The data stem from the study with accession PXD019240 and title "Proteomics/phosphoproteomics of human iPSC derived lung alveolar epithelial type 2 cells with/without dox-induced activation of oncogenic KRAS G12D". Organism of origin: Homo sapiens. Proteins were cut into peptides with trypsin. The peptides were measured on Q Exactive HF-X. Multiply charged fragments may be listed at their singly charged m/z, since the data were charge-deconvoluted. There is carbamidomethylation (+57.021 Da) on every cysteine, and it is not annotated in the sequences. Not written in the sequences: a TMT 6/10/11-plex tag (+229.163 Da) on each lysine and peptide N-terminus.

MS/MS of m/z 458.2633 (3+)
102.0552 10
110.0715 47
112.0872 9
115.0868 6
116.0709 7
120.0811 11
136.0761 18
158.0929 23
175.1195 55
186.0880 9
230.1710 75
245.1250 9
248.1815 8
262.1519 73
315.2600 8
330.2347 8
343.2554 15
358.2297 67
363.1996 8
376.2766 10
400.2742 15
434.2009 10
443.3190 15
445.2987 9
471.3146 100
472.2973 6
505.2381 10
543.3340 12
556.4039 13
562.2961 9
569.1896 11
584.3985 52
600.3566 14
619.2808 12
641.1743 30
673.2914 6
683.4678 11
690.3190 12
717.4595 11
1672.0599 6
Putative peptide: QLIVANAGDSR, firm, 99%
Modifications: only the fixed ones
Backbone bonds with an ion: 9 of 10
Protein's organism: Homo sapiens
Residues whose order the peaks leave open: G8-D9
Peak annotations: 175.1195 [y1], 262.1519 [y2], 434.2009 [y4], 505.2381 [y5], 619.2808 [y6], 690.3190 [y7], 358.2297 [b1], 471.3146 [b2], 584.3985 [b3], 683.4678 [b4], 158.0929 [y1-17], 245.1250 [y2-17], 673.2914 [y7-17], 330.2347 [a1], 443.3190 [a2], 556.4039 [a3], 186.0880 [internal AN], 112.0872 [imm R-17], 230.1710 [cleaved tag]